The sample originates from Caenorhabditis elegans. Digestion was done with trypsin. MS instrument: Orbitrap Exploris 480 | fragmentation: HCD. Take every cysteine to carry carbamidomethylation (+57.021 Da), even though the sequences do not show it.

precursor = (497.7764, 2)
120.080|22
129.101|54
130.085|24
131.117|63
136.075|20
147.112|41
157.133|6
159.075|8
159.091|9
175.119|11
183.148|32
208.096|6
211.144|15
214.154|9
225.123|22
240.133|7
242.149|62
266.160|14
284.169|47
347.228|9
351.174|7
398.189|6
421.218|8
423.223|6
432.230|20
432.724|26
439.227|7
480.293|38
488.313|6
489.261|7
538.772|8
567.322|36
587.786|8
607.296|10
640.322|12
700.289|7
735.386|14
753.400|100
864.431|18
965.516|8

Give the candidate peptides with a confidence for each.
LQWSPVHK (prob. 99%)

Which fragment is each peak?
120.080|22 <?>
129.101|54 <y1-H2O>
130.085|24 <y1-NH3>
131.117|63 <?>
136.075|20 <?>
147.112|41 <y1>
157.133|6 <?>
159.075|8 <?>
159.091|9 <immonium W>
175.119|11 <?>
183.148|32 <?>
208.096|6 <?>
211.144|15 <?>
214.154|9 <a2>
225.123|22 <b2-NH3>
240.133|7 <?>
242.149|62 <b2>
266.160|14 <y2-H2O>
284.169|47 <y2>
347.228|9 <?>
351.174|7 <?>
398.189|6 <?>
421.218|8 <SPVH internal>
423.223|6 <?>
432.230|20 <y7-H2O^2+>
432.724|26 <y7-NH3^2+>
439.227|7 <?>
480.293|38 <y4>
488.313|6 <?>
489.261|7 <prec-NH3^2+>
538.772|8 <?>
567.322|36 <y5>
587.786|8 <?>
607.296|10 <?>
640.322|12 <?>
700.289|7 <?>
735.386|14 <y6-H2O>
753.400|100 <y6>
864.431|18 <y7-NH3>
965.516|8 <?>